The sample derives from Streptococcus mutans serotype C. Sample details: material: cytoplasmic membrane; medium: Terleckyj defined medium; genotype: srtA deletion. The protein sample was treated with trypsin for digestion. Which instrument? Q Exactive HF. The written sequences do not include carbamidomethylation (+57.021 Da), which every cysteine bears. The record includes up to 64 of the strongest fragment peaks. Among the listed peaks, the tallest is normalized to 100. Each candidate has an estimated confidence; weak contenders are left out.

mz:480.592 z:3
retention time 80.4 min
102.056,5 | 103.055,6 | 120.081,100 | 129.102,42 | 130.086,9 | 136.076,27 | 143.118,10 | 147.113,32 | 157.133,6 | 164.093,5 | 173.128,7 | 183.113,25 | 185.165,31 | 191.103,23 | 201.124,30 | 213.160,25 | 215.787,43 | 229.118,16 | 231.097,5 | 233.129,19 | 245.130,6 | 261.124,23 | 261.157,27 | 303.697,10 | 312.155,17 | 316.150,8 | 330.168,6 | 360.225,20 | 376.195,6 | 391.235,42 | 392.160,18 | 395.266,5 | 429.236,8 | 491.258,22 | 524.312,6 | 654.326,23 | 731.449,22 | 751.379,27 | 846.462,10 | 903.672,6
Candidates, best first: {"IVVTEFPYMVNK": "99%"}
Mods: none; Calculated mass: 1438.7530 Da; Intensity explained: 71%; Cleavages seen: 7 of 11; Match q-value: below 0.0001; Source protein: DNA gyrase subunit A (gyrA, A0A0D6A8N6); Organism: Streptococcus mutans; Residues whose order the peaks leave open: I1-V2, V3-F6
Ion assignments: F immonium = 120.08, y1-H2O = 129.10, y1 = 147.11, a2 = 185.17, VT internal = 201.12, Y immonium = 136.08, y2 = 261.16, y6 = 751.38, VT-H2O internal = 183.11, b2 = 213.16, PY internal = 261.12, y5 = 654.33, y4 = 491.26, y3 = 360.23, PY-CO internal = 233.13, VTE-H2O internal = 312.16, y1-NH3 = 130.09, VVTE internal = 429.24, VT-CO internal = 173.13, FP internal = 245.13, VTE internal = 330.17, y6 2+ = 376.20, b5-H2O = 524.31, b4-H2O = 395.27, E immonium = 102.06, TE internal = 231.10